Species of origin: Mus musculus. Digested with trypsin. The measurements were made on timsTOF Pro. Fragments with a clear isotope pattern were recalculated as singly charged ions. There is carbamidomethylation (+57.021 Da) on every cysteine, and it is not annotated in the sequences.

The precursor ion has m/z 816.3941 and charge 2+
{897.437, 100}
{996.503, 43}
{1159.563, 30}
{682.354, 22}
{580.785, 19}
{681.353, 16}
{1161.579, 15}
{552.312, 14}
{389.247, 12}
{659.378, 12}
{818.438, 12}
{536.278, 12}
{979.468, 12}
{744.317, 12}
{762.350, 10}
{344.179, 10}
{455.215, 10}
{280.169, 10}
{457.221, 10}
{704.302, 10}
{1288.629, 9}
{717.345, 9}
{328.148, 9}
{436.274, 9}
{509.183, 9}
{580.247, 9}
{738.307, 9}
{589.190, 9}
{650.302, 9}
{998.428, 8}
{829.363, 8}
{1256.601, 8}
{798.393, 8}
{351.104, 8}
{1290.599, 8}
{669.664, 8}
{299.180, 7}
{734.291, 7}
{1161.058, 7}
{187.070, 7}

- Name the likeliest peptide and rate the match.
  ETLEYVTDEYNKK
Probability correct: 99%

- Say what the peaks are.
    344.179 b3+
  389.247 y3+
  455.215 b4-H2O+
  552.312 y4+
  681.353 y5+
  717.345 b6-H2O+
  897.437 y7+
  979.468 y8-NH3+
  996.503 y8+
  1159.563 y9+
  1288.629 y10+

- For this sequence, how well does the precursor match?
  Against the calculated m/z of 816.3936, the error is +0.6 ppm.

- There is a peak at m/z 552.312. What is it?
  The identity of the m/z 552.312 peak is y4+: the last 4 residues (YNKK), charge 1+.

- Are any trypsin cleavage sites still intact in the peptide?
  1, C-terminal to K12.

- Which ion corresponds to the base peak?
  The signal at m/z 897.437 corresponds to y7+, namely the last 7 residues (TDEYNKK), charge 1+.